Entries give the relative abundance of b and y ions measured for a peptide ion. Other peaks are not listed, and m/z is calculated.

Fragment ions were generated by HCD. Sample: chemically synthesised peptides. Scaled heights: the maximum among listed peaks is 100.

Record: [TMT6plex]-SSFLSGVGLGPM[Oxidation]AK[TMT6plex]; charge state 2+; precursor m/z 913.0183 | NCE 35
317.202: 54 b1; 376.276: 89 y1; 404.234: 57 b2; 447.313: 60 y2; 551.303: 100 b3;
664.387: 93 b4; 691.401: 24 y4; 748.422: 54 y5; 751.419: 63 b5; 808.440: 68 b6;
861.507: 8 y6; 907.509: 84 b7; 918.528: 29 y7; 964.530: 59 b8; 1074.618: 9 y9;
1077.614: 44 b9; 1134.636: 25 b10; 1161.650: 14 y10

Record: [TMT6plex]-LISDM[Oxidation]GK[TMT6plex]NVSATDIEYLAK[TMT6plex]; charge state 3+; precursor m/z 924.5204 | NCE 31
343.254: 60 b1; 376.276: 80 y1; 447.313: 100 y2; 456.338: 40 b2; 560.397: 60 y3;
658.397: 100 b4; 667.381: 20 b8++; 716.915: 60 b9++; 723.460: 80 y4; 760.431: 40 b10++;
795.950: 40 b11++; 846.474: 20 b12++; 852.503: 60 y5; 960.529: 40 b14++; 965.587: 100 y6;
984.064: 20 y14++; 1025.051: 60 b15++; 1057.582: 60 y15++; 1080.614: 40 y7; 1106.582: 40 b16++;
1158.611: 40 y17++; 1163.124: 40 b17++; 1181.661: 40 y8; 1215.154: 40 y18++; 1252.699: 40 y9;
1339.731: 60 y10

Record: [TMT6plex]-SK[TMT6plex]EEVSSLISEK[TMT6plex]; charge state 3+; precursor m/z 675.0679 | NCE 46
317.202: 12 b1; 337.734: 5 b2++; 376.276: 63 y1; 402.255: 32 b3++; 453.279: 19 y6++;
466.776: 100 b4++; 505.318: 28 y2; 516.310: 34 b5++; 546.329: 12 y8++; 559.827: 61 b6++;
592.350: 89 y3; 603.343: 48 b7++; 659.885: 8 b8++; 674.460: 5 b2; 705.434: 28 y4;
716.427: 3 b9++; 803.503: 11 b3; 818.518: 9 y5; 905.551: 11 y6; 932.545: 22 b4;
992.583: 10 y7; 1031.614: 12 b5; 1091.651: 5 y8; 1118.646: 10 b6; 1205.678: 9 b7;
1318.762: 3 b8

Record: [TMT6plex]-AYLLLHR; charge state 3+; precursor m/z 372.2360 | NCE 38
156.593: 7 y2++; 175.119: 46 y1; 213.135: 2 y3++; 301.207: 75 b1; 312.178: 32 y2;
425.262: 41 y3; 464.271: 100 b2; 538.346: 19 y4; 577.355: 35 b3; 651.430: 1 y5;
690.439: 4 b4

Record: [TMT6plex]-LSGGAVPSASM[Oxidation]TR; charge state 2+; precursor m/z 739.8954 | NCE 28
175.119: 28 y1; 276.167: 13 y2; 343.254: 47 b1; 430.286: 18 b2; 487.308: 7 b3;
544.329: 14 b4; 615.366: 72 b5; 668.303: 1 y6; 714.435: 100 b6; 765.356: 10 y7;
811.488: 1 b7; 864.424: 2 y8; 898.520: 9 b8; 969.557: 8 b9; 992.483: 1 y10;
1049.504: 4 y11; 1056.589: 8 b10; 1136.536: 10 y12; 1203.624: 1 b11

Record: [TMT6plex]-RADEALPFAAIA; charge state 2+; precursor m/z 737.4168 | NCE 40
203.139: 10 y2; 443.253: 39 b6++; 457.308: 3 b2; 491.780: 85 b7++; 492.282: 31 y5;
565.314: 100 b8++; 572.335: 8 b3; 600.832: 69 b9++; 636.351: 16 b10++; 701.378: 7 b4;
772.415: 11 b5; 885.499: 33 b6; 1129.620: 6 b8; 1200.657: 7 b9; 1271.695: 6 b10

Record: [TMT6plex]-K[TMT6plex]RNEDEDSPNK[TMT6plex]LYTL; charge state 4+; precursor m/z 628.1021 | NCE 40
132.102: 11 y1; 233.150: 30 y2; 329.543: 2 b4+++; 367.885: 19 b5+++; 372.268: 3 b2++;
396.213: 1 y3; 410.900: 4 b6+++; 429.290: 3 b3++; 449.242: 51 b7+++; 478.253: 21 b8+++;
493.811: 6 b4++; 510.604: 9 b9+++; 548.618: 9 b10+++; 551.324: 48 b5++; 615.846: 9 b6++;
667.704: 77 b11+++; 673.359: 100 b7++; 705.398: 20 b12+++; 716.875: 33 b8++; 759.753: 3 b13+++;
822.423: 9 b10++; 866.555: 2 y5; 1101.642: 2 b5; 1345.711: 2 b7

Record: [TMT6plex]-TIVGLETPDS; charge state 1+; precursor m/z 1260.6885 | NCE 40
318.130: 7 y3; 331.218: 100 b1; 419.177: 1 y4; 444.302: 68 b2; 543.370: 30 b3;
600.392: 51 b4; 713.476: 13 b5; 842.518: 8 b6

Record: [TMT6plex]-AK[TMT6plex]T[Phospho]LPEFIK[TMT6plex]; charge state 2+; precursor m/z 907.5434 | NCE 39
301.207: 11 b1; 376.276: 100 y1; 489.360: 17 y2; 636.428: 19 y3; 658.465: 23 b2;
862.524: 49 y5; 975.608: 15 y6

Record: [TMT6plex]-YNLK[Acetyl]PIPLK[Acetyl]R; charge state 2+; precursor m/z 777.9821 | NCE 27
175.119: 31 y1; 393.234: 34 b1; 507.276: 18 b2; 555.361: 28 y4; 620.361: 24 b3;
765.498: 97 y6; 790.466: 100 b4; 935.604: 24 y7; 1000.603: 40 b6; 1048.688: 12 y8;
1162.731: 24 y9; 1210.740: 4 b8; 1380.845: 10 b9